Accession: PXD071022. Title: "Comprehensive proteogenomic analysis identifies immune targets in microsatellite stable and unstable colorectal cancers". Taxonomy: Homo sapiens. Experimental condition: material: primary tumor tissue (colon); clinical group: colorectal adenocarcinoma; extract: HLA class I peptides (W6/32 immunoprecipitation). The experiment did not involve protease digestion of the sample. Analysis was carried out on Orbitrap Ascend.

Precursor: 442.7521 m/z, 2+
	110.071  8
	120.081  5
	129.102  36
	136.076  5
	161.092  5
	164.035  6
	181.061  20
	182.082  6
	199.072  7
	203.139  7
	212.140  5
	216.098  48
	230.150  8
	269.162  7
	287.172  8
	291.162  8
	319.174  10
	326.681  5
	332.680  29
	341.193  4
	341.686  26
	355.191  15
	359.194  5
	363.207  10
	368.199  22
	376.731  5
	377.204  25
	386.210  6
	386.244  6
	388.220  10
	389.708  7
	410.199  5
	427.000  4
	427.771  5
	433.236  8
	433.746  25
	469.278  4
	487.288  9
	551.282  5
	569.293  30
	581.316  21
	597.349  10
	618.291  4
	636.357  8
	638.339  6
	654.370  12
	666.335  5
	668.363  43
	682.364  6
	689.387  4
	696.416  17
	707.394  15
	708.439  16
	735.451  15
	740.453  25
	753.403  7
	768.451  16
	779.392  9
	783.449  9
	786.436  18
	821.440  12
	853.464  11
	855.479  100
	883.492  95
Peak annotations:
mz,ion
203.139,y2
597.349,y5
696.416,y6
783.449,y7
581.316,b5
291.162,b5^2
682.364,b6
341.686,b6^2
753.403,b7
377.204,b7^2
332.680,b6-H2O^2
368.199,b7-H2O^2
161.092,a2
654.370,a6
433.746,p-H2O^2
110.071,imm H
ID: TSVRHTAL [firm, 99%]
Modifications: none
Elemental formula: C37H65N13O12
Precursor error: +2.4 ppm
Intensity explained: 25%
From protein: Nucleolar pre-ribosomal-associated protein 1 (URB1, O60287)
Taxon: Homo sapiens
Order not shown by the fragments: R4-H5